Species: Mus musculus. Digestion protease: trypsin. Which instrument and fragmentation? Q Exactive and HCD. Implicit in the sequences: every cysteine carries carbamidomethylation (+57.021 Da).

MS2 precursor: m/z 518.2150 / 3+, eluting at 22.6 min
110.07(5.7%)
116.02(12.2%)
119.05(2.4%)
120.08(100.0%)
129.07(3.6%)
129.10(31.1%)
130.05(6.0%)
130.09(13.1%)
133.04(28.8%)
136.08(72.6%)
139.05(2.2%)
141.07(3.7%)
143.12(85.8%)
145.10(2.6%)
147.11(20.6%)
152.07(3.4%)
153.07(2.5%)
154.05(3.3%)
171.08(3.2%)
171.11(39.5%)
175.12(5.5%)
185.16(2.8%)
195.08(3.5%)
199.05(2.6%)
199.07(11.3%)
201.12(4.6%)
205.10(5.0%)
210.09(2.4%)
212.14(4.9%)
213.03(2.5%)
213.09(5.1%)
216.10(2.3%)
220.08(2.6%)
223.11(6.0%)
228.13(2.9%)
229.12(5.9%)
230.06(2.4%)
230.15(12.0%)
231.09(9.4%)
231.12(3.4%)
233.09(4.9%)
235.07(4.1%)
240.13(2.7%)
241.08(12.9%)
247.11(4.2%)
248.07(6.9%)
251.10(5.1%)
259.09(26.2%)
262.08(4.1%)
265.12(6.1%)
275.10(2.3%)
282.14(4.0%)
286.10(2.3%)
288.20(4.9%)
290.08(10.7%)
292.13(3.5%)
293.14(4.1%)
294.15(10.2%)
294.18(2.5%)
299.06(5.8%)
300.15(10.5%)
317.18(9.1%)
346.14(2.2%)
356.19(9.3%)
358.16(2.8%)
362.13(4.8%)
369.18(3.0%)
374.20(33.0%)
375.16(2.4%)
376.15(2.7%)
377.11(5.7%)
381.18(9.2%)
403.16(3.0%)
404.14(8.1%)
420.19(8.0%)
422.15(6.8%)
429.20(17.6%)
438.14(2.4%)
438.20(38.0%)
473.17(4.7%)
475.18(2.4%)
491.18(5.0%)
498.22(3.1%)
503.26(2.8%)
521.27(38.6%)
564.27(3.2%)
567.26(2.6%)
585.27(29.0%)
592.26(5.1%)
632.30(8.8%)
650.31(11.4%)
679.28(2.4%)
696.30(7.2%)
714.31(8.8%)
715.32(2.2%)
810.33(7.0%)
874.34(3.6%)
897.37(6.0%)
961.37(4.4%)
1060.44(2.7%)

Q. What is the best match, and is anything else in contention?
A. {"AVEEYSCEFGSM[+15.9949]K": "confident"}

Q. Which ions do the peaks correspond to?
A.
| m/z | ion |
|---|---|
| 120.08 | immonium F |
| 143.12 | a2 |
| 136.08 | immonium Y |
| 171.11 | b2 |
| 521.27 | y5-CH4SO |
| 438.20 | y4 |
| 374.20 | y4-CH4SO |
| 129.10 | y1-H2O |
| 585.27 | y5 |
| 133.04 | immonium C(cam) |
| 259.09 | EE internal |
| 147.11 | y1 |
| 429.20 | b4 |
| 130.09 | y1-NH3 |
| 241.08 | EE-H2O internal |
| 230.15 | y2-CH4SO |
| 650.31 | y6-CH4SO |
| 290.08 | CE internal |
| 300.15 | b3 |
| 294.15 | y2 |
| 231.09 | EE-CO internal |
| 381.18 | y3 |
| 317.18 | y3-CH4SO |
| 714.31 | y6 |
| 404.14 | EEY-H2O internal |
| 420.19 | y4-H2O |
| 696.30 | y6-H2O |
| 248.07 | SC internal |
| 422.15 | EEY internal |
| 897.37 | y8-CH4SO |
| 223.11 | YS-CO internal |
| 229.12 | VE internal |
| 377.11 | SCE internal |
| 251.10 | YS internal |
| 592.26 | b5 |
| 205.10 | FG internal |
| 233.09 | YS-H2O internal |
| 201.12 | VE-CO internal |
| 961.37 | y8 |
| 293.14 | y5++ |
| 262.08 | CE-CO internal |
| 235.07 | SM[+15.9949] internal |
| 282.14 | b3-H2O |
| 874.34 | y7 |
| 292.13 | FGS internal |
| 564.27 | a5 |
| 358.16 | VEE internal |
| 1060.44 | y9-CH4SO |
| 220.08 | SC-CO internal |
| 567.26 | y5-H2O |
| 230.06 | SC-H2O internal |

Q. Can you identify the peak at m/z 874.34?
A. The peak at m/z 874.34 is y7: the last 7 residues (CEFGSMK), charge 1+.

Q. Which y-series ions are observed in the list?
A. y1, y2, y3, y4, y5, y6, y7 and y8.